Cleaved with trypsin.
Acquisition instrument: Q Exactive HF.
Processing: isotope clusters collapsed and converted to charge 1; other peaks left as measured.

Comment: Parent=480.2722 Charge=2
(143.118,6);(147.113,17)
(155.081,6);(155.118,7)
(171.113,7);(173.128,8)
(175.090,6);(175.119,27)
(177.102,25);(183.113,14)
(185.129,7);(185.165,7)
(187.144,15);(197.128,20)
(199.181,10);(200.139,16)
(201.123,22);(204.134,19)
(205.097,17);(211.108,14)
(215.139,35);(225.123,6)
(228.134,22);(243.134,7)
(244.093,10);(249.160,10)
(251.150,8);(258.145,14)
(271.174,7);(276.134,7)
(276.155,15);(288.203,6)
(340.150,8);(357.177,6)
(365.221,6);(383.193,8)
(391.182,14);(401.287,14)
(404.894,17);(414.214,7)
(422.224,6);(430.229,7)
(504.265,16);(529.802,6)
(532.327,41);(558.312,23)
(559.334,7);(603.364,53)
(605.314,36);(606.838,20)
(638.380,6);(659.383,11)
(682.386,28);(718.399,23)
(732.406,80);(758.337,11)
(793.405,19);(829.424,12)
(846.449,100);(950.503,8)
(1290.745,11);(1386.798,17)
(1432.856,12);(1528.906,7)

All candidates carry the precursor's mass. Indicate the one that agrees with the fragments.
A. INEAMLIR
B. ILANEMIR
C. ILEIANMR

A. How many b and y ions does each candidate match? 9 for A, 3 for B and 2 for C.

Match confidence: secure, 99%
Interpreted peaks: 175.119 = y1; 200.139 = a2; 211.108 = b2-NH3; 228.134 = b2; 271.174 = y2-NH3; 288.203 = y2; 340.150 = b3-NH3; 357.177 = b3; 401.287 = y3; 532.327 = y4; 603.364 = y5; 732.406 = y6; 829.424 = y7-NH3; 846.449 = y7